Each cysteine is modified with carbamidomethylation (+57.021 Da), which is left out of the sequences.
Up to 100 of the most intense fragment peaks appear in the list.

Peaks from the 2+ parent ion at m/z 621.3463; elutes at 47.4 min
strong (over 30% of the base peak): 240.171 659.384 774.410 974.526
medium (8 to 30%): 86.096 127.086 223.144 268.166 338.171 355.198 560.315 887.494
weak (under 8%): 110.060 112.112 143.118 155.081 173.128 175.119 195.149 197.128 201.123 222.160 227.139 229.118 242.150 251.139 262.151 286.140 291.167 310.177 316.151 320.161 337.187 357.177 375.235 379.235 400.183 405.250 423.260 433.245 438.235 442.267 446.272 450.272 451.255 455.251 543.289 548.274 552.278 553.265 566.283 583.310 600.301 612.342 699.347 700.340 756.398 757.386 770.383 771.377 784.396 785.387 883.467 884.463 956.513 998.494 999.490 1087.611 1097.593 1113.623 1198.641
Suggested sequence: (+26.02)-QLSIDVNALSR [fairly confident]
Modified residues: an acetaldehyde adduct on the N-terminus | Calculated mass: 1240.6776 Da | Mass error: +0.4 ppm | Bonds covered: 10 of 10 | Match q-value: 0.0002
Assigned peaks: {"y1": 175.12, "y2": 262.15, "y3": 375.24, "y4": 446.27, "y5": 560.32, "y6": 659.38, "y7": 774.41, "y8": 887.49, "y9": 974.53, "y10": 1087.61, "b1": 155.08, "b2": 268.17, "b3": 355.20, "b5": 583.31, "y5-NH3": 543.29, "y7-H2O": 756.40, "y7-NH3": 757.39, "y9-H2O": 956.51, "b2-NH3": 251.14, "b3-H2O": 337.19, "b3-NH3": 338.17, "b4-H2O": 450.27, "b4-NH3": 451.26, "b5-NH3": 566.28, "a1": 127.09, "a2": 240.17, "precursor-H2O 2+": 612.34, "internal LS-CO": 173.13, "internal LS": 201.12, "internal ID": 229.12, "internal SID": 316.15, "internal DVNA": 400.18, "imm(L/I)": 86.10}

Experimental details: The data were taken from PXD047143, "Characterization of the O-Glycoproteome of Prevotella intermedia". Origin (species): Prevotella intermedia ATCC 25611 = DSM 20706. Conditions of this sample: strain: ATCC 25611. For digestion, trypsin was used. MS instrument: Orbitrap Fusion Lumos.